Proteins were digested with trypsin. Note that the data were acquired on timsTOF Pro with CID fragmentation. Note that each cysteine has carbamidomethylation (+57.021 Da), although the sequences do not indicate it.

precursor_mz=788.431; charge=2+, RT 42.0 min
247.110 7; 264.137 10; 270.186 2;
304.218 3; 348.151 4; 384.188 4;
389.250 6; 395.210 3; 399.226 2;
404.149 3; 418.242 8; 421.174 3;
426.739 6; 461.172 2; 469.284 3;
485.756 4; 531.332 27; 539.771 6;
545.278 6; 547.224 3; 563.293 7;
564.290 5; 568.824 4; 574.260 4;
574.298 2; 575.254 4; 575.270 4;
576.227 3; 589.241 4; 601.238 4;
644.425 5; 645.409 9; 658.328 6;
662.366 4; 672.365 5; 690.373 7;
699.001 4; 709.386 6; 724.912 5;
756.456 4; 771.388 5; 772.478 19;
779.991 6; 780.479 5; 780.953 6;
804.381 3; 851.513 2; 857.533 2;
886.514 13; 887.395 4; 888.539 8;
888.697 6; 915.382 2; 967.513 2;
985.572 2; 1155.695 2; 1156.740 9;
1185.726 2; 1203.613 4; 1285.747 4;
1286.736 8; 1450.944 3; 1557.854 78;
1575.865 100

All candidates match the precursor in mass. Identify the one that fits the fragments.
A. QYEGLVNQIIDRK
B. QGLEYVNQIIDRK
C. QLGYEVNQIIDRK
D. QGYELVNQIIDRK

It is A, QYEGLVNQIIDRK. A count of matched b and y ions gives 8 for A, 6 for B, 6 for C and 6 for D.

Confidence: confident
Peak identities: a(2) = 264.137; b(3)-NH3 = 404.149; y(3) = 418.242; b(3) = 421.174; b(4)-NH3 = 461.172; y(4) = 531.332; b(5)-NH3 = 574.260; y(6) = 772.478; b(7) = 804.381; y(7) = 886.514; y(8) = 985.572; y(10) = 1155.695; precursor = 1575.865